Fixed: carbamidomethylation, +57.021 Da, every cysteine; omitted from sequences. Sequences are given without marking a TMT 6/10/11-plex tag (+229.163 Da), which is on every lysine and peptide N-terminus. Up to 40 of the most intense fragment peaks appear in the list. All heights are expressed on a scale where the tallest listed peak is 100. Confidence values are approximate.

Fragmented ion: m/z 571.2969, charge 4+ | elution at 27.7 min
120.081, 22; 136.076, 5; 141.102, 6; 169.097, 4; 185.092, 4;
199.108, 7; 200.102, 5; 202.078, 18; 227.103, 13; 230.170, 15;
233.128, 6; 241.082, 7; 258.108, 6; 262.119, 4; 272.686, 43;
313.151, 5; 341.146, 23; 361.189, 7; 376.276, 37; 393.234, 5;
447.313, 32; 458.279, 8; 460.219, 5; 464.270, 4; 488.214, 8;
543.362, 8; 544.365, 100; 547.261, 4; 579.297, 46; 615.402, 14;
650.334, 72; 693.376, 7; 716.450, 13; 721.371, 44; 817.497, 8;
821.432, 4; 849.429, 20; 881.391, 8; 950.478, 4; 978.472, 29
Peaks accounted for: y1 376.276, y2 447.313, y3 544.365, y3 2+ 272.686, y4 615.402, y5 716.450, y6 817.497, b1 393.234, b2 464.270, b3 579.297, b4 650.334, b5 721.371, b6 849.429, b7 978.472, a5 693.376, a6 821.432, a7 950.478, internal AP-CO 141.102, internal AP 169.097, internal EP-CO 199.108, internal AQ 200.102, internal EP 227.103, internal QE 258.108, internal NF 262.119, internal PEN 341.146, internal PENF 488.214, imm. F 120.081, imm. Y 136.076, cleaved tag 230.170
Peptide: YADAAQEPENFTTAPAK (confidence 99%)
Chemical formula: C96[13C]8H158N22[15N]2O33
Precursor mass error: -2.1 ppm
Precursor neutral mass: 2281.158 Da
Specificity: one end was not made by the enzyme
Order taken from the database: P8-F11

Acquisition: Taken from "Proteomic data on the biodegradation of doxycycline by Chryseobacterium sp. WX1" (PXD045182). Taxonomy: Chryseobacterium sp. P567. Cells lysed in 8 M urea/1% SDS with sonication, BCA quantified, reduced, alkylated, digested; peptides TMT-labelled, pooled, fractionated by high-pH C18 UPLC; fractions analysed on Orbitrap Exploris 480. Conditions of this sample: strain: WX1; material: cells; time: 24 h; medium: doxycycline degradation medium. The proteins underwent trypsin digestion. Data were collected with HCD fragmentation on Orbitrap Exploris 480.